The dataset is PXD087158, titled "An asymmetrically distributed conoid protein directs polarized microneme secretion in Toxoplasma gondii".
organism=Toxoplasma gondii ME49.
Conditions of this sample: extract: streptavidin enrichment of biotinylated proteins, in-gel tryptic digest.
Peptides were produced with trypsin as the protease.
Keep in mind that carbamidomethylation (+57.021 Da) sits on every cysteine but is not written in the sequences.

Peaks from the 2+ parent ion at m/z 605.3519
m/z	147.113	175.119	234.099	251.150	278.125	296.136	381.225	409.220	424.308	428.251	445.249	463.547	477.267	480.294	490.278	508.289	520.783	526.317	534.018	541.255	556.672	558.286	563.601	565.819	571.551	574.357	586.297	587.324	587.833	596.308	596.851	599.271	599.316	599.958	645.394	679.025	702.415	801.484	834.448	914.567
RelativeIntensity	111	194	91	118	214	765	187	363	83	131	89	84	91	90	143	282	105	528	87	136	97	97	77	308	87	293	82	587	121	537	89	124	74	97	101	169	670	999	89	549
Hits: {"GTHIVGAPTTKK": 0.99}
Mods: none
Formula: C53H92N16O16
Theoretical neutral mass: 1208.6877 Da
Bonds covered: 8 of 11
Species: Toxoplasma gondii
Residues whose order the peaks leave open: G1-T2, P8-T9, T10-K11
Peak assignments:
  147.113 y1
  251.150 HI internal
  278.125 b3-18
  296.136 b3
  381.225 a4
  409.220 b4
  428.251 PTTK internal
  480.294 a5
  490.278 b5-18
  508.289 b5
  526.317 y10^2
  574.357 y5
  645.394 y6
  702.415 y7
  801.484 y8
  834.448 b9
  914.567 y9